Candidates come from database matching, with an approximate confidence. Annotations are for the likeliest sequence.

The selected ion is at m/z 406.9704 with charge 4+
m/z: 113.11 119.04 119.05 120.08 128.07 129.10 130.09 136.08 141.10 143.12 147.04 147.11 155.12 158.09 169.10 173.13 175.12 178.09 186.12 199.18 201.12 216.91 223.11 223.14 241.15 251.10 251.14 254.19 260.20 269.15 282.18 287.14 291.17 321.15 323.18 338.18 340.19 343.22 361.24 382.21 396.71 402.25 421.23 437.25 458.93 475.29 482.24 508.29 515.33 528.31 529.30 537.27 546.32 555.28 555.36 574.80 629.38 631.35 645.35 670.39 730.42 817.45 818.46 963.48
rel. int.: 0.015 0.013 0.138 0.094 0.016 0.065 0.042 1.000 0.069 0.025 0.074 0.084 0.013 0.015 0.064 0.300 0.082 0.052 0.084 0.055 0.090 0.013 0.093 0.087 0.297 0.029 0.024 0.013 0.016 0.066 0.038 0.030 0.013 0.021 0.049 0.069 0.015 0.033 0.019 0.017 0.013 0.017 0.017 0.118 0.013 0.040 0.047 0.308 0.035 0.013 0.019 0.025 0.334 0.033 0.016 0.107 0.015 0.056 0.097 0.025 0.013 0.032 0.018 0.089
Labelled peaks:
175.12 y1 +R
338.18 y2 +Y
437.25 y3 +V
508.29 y4 +A
645.35 y5 +H
323.18 y5^2
396.71 y6^2 +F
963.48 y8 +GN
482.24 y8^2
574.80 y9^2 +K(+57.02)
631.35 y10^2 +I
421.23 y10^3
458.93 y11^3 +L
251.10 b2 +YS
158.09 y1-17
321.15 y2-17
223.11 a2
173.13 internal SL-28
201.12 internal SL
120.08 imm(F)
136.08 imm(Y)
Candidate: YSLIK(+57.02)GNFHAVYR [0.75]
Measured neutral mass: 1623.852 Da

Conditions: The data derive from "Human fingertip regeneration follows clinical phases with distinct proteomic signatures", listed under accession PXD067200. The biological material was derived from Homo sapiens. Sample details: material: wound fluid; clinical group: fingertip amputation wound; treatment: silicone finger cap. Peptides were generated by digestion with trypsin. MS/MS acquired on Q Exactive HF.